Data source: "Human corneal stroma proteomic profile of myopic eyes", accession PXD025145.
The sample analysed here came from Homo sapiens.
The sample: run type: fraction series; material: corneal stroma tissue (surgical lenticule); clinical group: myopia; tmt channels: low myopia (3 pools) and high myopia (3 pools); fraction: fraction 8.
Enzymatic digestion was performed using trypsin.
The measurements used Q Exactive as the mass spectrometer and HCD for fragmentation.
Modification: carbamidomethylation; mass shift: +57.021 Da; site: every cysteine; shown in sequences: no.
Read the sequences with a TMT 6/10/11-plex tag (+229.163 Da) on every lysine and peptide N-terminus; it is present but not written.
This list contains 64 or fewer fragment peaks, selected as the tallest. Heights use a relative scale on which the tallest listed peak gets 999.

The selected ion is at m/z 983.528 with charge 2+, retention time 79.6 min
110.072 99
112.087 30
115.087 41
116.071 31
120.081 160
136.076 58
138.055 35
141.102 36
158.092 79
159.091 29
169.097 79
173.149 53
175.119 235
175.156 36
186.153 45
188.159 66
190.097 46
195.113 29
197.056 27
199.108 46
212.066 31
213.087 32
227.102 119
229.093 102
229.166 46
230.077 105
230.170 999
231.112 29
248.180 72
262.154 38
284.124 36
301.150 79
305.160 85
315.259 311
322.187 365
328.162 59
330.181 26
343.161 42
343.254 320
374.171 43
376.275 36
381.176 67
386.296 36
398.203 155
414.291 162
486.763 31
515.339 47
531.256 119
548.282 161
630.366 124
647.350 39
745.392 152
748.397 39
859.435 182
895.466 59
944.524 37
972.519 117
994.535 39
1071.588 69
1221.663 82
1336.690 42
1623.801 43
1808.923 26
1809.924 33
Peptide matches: {"IATDDNLVFTVPEFR": 0.99}
PTMs: only the fixed ones; Monoisotopic mass: 1965.0410 Da; Share of listed intensity explained: 74%; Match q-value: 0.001; Source protein: Collagen alpha-3(VI) chain (COL6A3, P12111); Residues: 392-406; Organism: Homo sapiens; Order taken from the database: P12-E13
What each peak is:
110.072 99 ?
112.087 30 Imm-R-NH3
115.087 41 ?
116.071 31 ?
120.081 160 Imm-F
136.076 58 ?
138.055 35 ?
141.102 36 ?
158.092 79 y1-NH3
159.091 29 ?
169.097 79 ?
173.149 53 ?
175.119 235 y1
175.156 36 ?
186.153 45 ?
188.159 66 ?
190.097 46 ?
195.113 29 ?
197.056 27 ?
199.108 46 internal PE-CO
212.066 31 ?
213.087 32 ?
227.102 119 internal PE
229.093 102 ?
229.166 46 ?
230.077 105 internal DN
230.170 999 whole tag
231.112 29 ?
248.180 72 ?
262.154 38 ?
284.124 36 ?
301.150 79 ?
305.160 85 y2-NH3
315.259 311 a1
322.187 365 y2
328.162 59 ?
330.181 26 ?
343.161 42 internal DNL
343.254 320 b1
374.171 43 internal PEF
376.275 36 ?
381.176 67 ?
386.296 36 a2
398.203 155 ?
414.291 162 b2
486.763 31 ?
515.339 47 b3
531.256 119 y4-NH3
548.282 161 y4
630.366 124 b4
647.350 39 y5
745.392 152 b5
748.397 39 y6
859.435 182 b6
895.466 59 y7
944.524 37 a7
972.519 117 b7
994.535 39 y8
1071.588 69 b8
1221.663 82 y10
1336.690 42 y11
1623.801 43 y14
1808.923 26 ?
1809.924 33 ?